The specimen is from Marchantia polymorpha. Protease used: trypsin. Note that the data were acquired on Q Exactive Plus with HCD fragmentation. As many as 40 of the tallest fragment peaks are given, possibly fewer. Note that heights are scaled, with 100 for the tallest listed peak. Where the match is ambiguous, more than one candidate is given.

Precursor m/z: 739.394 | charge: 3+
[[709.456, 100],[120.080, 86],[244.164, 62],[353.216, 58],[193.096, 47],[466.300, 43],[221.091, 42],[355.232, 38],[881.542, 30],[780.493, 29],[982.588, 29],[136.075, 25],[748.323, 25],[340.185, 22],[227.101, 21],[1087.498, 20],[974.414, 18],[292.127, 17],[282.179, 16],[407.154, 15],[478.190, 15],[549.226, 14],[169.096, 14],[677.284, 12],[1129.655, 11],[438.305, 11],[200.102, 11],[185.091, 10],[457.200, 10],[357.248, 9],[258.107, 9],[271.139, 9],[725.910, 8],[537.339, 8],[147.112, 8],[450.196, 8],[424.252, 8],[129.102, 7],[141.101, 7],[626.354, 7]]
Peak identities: {"709.456": "y7", "120.080": "F immonium", "244.164": "y2", "353.216": "internal-APAL", "193.096": "a2", "466.300": "internal-PALAI", "221.091": "b2", "355.232": "y7 2+", "881.542": "y9", "780.493": "y8", "982.588": "y10", "136.075": "Y immonium", "748.323": "b8", "340.185": "internal-PEL", "227.101": "internal-PE", "1087.498": "b11", "974.414": "b10", "292.127": "b3", "282.179": "internal-PAL", "407.154": "b4", "478.190": "b5", "549.226": "b6", "169.096": "internal-AP", "677.284": "b7", "1129.655": "y11", "200.102": "internal-AQ", "357.248": "y3", "258.107": "internal-ADA", "271.139": "internal-AAQ", "725.910": "y14-H2O 2+", "147.112": "y1", "450.196": "a5", "129.102": "y1-H2O", "141.101": "internal-AP-CO"}
Shortlist:
1. GYADAAQAPELFTTAPALAIPK (99%)
Calculated monoisotopic mass: 2215.1525 Da; Backbone bonds with an ion: 16 of 21; Precursor neutral mass: 2215.160 Da